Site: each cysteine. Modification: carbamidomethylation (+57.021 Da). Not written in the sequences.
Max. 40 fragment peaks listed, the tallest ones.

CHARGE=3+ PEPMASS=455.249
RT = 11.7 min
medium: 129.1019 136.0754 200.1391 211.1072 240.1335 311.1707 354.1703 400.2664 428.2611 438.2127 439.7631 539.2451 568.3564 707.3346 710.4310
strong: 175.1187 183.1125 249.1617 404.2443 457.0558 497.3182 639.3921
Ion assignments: {"175.1187": "y1", "200.1391": "a2", "211.1072": "b2-NH3", "240.1335": "internal-APA", "249.1617": "y4^2", "311.1707": "internal-APAA", "400.2664": "y3", "404.2443": "y8^2", "439.7631": "y9^2", "497.3182": "y4", "539.2451": "b5-H2O", "568.3564": "y5", "639.3921": "y6", "707.3346": "b7-H2O", "710.4310": "y7"}
Best hit: QVEEAPAAAPPKR [very strong]
Calculated monoisotopic mass: 1362.7256 Da; Matched intensity: 67%; Backbone bonds with an ion: 8 of 12; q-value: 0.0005; Precursor neutral mass: 1362.725 Da; Stretches of unproven order: Q1-E4, P11-K12

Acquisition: Conditions of this sample: material: biological traces on historical clothing; extract: SDS-PAGE single band, trypsin digest. Enzyme: trypsin. Tandem mass spectra were obtained on Orbitrap Astral.